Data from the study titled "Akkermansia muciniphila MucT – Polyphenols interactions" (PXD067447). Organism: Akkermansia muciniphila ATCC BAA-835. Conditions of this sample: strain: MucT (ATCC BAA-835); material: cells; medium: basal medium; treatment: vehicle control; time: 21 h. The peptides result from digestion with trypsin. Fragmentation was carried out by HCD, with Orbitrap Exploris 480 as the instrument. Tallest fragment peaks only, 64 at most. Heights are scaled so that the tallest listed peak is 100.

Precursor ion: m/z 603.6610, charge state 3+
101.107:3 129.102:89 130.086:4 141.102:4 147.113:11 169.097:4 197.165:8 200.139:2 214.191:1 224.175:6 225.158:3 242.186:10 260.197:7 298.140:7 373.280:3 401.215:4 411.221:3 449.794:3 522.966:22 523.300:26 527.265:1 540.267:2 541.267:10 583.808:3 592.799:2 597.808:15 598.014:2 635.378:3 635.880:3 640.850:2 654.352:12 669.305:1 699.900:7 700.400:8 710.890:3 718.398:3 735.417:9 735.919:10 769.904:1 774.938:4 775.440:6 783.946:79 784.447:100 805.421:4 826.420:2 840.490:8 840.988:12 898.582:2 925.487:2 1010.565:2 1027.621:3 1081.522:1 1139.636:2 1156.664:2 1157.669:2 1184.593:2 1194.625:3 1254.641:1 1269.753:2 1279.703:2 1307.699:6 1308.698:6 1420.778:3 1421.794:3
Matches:
1. AKAANVTEVVFDRGGFK (0.90)
Mods: none
Theoretical neutral mass: 1807.9581 Da
Precursor mass error: +1.7 ppm
Backbone bonds with an ion: 6 of 16
Neutral mass: 1807.961 Da
Stretches of unproven order: A1-K2, A4-V6, T7-V9, F11-F16
Matched peaks:
| m/z | ion |
|---|---|
| 101.107 | K immonium |
| 129.102 | y1-H2O |
| 130.086 | y1-NH3 |
| 147.113 | y1 |
| 200.139 | b2 |
| 769.904 | y14²⁺ |
| 805.421 | y15²⁺ |
| 826.420 | y7 |
| 925.487 | y8 |
| 1254.641 | y11 |